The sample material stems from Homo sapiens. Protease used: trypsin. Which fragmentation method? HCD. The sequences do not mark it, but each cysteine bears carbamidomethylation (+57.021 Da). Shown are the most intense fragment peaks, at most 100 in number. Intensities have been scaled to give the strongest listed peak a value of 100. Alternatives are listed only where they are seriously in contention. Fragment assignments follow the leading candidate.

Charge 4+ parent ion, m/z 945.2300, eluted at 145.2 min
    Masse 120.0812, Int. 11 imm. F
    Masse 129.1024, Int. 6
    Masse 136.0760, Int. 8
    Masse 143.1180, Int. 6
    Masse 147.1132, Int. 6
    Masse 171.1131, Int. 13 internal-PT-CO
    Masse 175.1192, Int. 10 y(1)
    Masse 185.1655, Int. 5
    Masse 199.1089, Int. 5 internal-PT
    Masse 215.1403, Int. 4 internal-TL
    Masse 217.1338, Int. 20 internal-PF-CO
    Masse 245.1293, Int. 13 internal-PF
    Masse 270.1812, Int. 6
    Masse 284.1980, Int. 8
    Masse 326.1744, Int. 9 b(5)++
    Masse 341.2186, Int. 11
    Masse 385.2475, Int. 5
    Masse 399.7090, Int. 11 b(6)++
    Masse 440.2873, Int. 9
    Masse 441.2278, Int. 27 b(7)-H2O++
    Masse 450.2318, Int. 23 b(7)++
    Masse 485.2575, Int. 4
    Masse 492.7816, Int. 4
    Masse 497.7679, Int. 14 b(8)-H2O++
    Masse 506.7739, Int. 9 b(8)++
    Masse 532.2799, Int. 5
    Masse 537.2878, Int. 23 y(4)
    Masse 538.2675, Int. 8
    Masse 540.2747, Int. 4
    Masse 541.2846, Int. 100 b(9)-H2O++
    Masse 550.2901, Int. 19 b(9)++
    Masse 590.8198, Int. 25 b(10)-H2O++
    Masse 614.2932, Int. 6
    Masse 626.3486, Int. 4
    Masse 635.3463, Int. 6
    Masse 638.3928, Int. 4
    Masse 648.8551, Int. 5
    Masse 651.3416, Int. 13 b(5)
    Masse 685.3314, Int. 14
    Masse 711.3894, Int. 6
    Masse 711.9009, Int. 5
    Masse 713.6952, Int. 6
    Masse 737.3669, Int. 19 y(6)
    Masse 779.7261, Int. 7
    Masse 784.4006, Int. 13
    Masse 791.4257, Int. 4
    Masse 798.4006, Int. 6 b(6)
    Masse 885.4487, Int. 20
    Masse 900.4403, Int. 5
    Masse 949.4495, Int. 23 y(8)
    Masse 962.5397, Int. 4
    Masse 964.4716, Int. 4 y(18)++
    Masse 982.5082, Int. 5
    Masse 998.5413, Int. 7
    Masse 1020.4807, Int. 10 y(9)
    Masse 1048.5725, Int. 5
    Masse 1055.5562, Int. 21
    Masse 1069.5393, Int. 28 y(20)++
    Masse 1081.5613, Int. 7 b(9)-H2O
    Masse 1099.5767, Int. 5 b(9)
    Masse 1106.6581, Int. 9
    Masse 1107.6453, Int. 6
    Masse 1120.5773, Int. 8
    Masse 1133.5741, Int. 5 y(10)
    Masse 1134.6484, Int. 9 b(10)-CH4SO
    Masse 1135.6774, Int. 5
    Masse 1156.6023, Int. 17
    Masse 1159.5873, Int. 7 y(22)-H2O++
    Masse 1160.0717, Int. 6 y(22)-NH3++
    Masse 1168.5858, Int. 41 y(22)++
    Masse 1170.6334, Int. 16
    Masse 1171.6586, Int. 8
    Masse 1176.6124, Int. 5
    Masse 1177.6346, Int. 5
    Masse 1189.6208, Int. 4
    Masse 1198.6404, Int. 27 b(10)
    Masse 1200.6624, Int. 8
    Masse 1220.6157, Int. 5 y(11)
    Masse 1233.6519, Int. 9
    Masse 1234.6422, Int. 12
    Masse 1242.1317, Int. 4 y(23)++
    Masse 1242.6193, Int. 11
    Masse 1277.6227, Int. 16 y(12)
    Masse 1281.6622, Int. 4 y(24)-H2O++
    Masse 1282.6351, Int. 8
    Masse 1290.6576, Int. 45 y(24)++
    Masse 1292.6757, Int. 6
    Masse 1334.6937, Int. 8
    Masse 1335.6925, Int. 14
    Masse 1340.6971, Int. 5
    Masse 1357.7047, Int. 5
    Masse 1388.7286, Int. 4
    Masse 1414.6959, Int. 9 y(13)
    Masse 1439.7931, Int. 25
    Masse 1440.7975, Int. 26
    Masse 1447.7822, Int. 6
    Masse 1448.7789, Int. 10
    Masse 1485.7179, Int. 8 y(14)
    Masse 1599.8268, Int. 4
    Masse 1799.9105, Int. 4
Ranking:
1. M(ox)RPHIFTLSVPFPTPLEAEIAHGSLAPDAEPHQR	0.99
Mass error: -5.0 ppm; Share of listed intensity explained: 57%; Cleavages seen: 20 of 33; Protein match: EKC/KEOPS complex subunit LAGE3 (LAGE3, Q14657); Position in protein: 58-91; Organism: Homo sapiens; Order taken from the database: M1-I5, P13-T14, P15-L16, E17-I20, P27-D28, A29-E30, P31-Q33